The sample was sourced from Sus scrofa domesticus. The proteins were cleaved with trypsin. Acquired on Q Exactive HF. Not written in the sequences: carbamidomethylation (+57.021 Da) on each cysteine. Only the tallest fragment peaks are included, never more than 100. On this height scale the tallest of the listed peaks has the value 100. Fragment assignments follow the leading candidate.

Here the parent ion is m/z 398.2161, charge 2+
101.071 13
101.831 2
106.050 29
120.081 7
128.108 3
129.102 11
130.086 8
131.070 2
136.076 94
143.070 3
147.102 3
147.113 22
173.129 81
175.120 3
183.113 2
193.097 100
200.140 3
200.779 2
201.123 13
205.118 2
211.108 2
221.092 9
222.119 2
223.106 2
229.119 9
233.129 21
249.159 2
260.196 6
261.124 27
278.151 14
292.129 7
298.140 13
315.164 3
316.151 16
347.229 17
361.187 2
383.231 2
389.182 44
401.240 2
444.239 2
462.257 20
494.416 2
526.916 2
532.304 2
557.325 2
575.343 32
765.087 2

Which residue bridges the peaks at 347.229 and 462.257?
Taking the difference yields 115.028, in agreement with aspartate (D), residue mass 115.027.

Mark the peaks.
y_1 = 147.113 | y_2 = 260.196 | y_3 = 347.229 | y_4 = 462.257 | y_5 = 575.343 | b_2 = 221.092 | y_1-H2O = 129.102 | y_1-NH3 = 130.086 | y_5-H2O = 557.325 | a_2 = 193.097 | int. SL-CO = 173.129 | int. SL-H2O = 183.113 | int. SL = 201.123 | int. ID = 229.119 | int. IDS-H2O = 298.140 | int. IDS = 316.151 | Imm-Y = 136.076

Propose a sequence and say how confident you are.
GYIDSLK - 0.99

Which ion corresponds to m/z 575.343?
What appears at m/z 575.343 is y_5, namely the last 5 residues (IDSLK), charge 1+.

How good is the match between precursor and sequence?
Theoretical m/z = 398.2160, thus error = +0.3 ppm.

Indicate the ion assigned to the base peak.
The signal at m/z 193.097 corresponds to a_2, namely the first 2 residues (GY), charge 1+, minus CO.